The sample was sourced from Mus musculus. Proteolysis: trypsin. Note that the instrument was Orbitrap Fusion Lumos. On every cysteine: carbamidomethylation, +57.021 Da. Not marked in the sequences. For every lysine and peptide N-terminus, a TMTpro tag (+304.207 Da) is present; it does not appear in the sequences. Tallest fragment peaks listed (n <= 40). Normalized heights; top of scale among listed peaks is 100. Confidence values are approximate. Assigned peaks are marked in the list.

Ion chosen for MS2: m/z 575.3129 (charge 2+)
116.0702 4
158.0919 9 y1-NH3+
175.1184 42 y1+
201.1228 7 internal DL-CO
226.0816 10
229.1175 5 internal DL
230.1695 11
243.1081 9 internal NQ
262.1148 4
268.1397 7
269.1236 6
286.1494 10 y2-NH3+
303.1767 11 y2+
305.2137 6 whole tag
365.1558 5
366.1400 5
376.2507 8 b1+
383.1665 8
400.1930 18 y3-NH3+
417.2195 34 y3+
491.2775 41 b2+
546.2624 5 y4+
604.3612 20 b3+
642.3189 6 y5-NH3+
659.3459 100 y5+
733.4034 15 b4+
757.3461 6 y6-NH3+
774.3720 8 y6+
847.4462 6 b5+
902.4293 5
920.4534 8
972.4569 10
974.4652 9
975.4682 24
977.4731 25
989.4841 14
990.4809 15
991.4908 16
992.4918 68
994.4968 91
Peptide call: ADLENQR (99%)
Modified residues: only the fixed ones
Formula: C41[13C]7H81N13[15N]2O17
Calculated mass: 1148.6110 Da
Error: +0.2 ppm
Share of listed intensity explained: 51%
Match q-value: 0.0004
From protein: Ras-related protein R-Ras (Rras, P10833)
Protein's organism: Mus musculus